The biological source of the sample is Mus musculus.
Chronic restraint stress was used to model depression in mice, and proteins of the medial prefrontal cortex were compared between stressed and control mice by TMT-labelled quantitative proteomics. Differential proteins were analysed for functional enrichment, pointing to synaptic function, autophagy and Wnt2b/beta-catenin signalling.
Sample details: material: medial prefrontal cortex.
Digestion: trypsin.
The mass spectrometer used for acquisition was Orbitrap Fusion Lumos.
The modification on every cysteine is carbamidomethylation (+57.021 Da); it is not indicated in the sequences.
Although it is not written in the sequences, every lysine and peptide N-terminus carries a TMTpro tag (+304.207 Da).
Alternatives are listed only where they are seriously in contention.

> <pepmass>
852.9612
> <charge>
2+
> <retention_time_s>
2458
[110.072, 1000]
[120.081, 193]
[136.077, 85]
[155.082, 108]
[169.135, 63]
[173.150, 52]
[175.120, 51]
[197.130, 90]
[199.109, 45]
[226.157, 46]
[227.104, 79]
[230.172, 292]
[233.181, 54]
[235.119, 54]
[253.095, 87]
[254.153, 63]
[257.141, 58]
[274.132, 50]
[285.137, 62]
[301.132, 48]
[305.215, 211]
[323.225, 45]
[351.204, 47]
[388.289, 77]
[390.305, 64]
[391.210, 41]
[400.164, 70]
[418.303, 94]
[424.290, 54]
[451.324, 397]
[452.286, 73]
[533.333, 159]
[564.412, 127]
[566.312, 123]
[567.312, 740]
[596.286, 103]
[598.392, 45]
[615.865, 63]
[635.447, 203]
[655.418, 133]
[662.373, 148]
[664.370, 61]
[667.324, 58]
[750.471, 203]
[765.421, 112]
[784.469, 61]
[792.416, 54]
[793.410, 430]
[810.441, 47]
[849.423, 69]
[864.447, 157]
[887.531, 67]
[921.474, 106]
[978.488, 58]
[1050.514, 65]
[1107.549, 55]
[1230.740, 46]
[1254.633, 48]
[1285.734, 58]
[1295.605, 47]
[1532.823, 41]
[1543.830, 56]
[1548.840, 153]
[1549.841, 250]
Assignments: y1 451.324, y2 598.392, y3 655.418, y4 784.469, b1 418.303, b2 533.333, b3 662.373, b4 793.410, b5 921.474, b6 1050.514, b7 1107.549, b8 1254.633, a1 390.305, a4 765.421, immonium F 120.081, intact tag 305.215
Best hit: LDEMQEGFK (prob. 99%)
Mods: only the fixed ones
Molecular formula: C63[13C]14H123N13[15N]4O23S
Error: +1.7 ppm
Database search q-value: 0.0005
Protein's organism: Mus musculus
Observed mass: 1703.908 Da
Order taken from the database: none
Looks chimeric with: FDPEANSDDACTYHPGVPVFHDALK, 4+, precursor 853.42. Ions: y2 564.412, b2 567.312, y3 635.447, b3 664.370, y4 750.471, b5 864.447, y5 887.531, b6 978.488